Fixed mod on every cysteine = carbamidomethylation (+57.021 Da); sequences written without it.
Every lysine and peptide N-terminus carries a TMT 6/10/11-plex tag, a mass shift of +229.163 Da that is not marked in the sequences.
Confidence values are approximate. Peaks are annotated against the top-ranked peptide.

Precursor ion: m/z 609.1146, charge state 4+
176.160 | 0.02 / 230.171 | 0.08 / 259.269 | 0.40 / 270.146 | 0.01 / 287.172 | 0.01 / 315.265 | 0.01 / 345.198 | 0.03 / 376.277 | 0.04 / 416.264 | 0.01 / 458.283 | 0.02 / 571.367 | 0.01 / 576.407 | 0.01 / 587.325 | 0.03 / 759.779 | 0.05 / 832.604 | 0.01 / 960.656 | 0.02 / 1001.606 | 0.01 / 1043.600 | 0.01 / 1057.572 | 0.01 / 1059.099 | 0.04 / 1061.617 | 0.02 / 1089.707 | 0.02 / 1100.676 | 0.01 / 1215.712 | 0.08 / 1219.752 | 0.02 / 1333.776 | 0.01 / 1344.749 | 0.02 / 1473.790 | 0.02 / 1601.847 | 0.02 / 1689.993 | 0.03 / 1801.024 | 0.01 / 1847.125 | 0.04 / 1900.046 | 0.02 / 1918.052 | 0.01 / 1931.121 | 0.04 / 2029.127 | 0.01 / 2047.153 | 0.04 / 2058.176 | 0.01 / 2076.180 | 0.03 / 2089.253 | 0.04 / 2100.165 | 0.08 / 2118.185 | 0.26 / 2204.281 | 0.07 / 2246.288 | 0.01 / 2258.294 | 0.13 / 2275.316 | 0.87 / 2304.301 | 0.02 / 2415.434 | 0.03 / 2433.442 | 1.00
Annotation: y1 +K at 376.277; y3 +VK at 832.604; y4 +Q at 960.656; y5 +E at 1089.707; y7 +DE at 1333.776; y10 +GKV at 1847.125; y12 +LE at 2089.253; b1 +D at 345.198; b2 +L at 458.283; b3 +E at 587.325; b5 +GK at 1001.606; b6 +V at 1100.676; b7 +D at 1215.712; b8 +E at 1344.749; b9 +E at 1473.790; b10 +Q at 1601.847; b12 +VK at 2058.176; precursor at 2433.442; intact tag at 230.171
Candidates:
- DLEGKVDEEQVKK [very likely, 90%]
Calculated mass: 2432.4298 Da; Mass error: -0.2 ppm; Bonds covered: 10 of 12; Source protein: Chaperone protein DnaK (dnaK, P17820); Taxon: Bacillus subtilis

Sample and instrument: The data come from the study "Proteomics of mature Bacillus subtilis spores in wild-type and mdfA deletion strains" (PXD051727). Sample from Bacillus subtilis PY79. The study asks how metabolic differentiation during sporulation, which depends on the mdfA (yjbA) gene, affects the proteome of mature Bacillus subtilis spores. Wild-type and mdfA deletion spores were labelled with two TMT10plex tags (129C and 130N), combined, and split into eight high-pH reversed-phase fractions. The sample: strain: PY79; material: mature spores; extract: high pH reversed-phase peptide fraction; fraction: 3. The protease here was trypsin. Run on Orbitrap Fusion.